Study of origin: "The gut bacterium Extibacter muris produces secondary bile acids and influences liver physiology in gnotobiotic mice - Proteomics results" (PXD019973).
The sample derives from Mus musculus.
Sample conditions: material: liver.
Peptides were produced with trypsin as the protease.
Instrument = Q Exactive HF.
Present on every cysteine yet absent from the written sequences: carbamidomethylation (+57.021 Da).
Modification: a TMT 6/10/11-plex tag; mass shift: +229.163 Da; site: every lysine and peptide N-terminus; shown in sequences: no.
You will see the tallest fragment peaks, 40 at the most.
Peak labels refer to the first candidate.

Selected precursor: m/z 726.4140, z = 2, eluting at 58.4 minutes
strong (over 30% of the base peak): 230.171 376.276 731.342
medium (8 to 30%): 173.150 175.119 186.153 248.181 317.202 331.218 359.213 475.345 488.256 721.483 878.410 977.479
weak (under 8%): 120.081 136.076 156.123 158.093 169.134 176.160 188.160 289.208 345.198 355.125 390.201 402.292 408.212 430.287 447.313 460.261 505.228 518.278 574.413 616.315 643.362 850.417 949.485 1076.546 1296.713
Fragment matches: 376.28 is y1 +K, 475.35 is y2 +V, 574.41 is y3 +V, 721.48 is y4 +F, 359.21 is b1 +E, 488.26 is b2 +E, 616.32 is b3 +Q, 731.34 is b4 +D, 878.41 is b5 +F, 977.48 is b6 +V, 1076.55 is b7 +V, 331.22 is a1, 460.26 is a2, 850.42 is a5, 949.49 is a6, 120.08 is immonium F, 230.17 is intact tag
Candidate sequences:
1) EEQDFVVK	near certain, 99%
PTMs: only the fixed ones; Molecular formula: C60[13C]8H108N12[15N]2O20; Theoretical neutral mass: 1450.8073 Da; Precursor mass error: +4.2 ppm; Cleavages seen: 7 of 7; Neutral mass: 1450.813 Da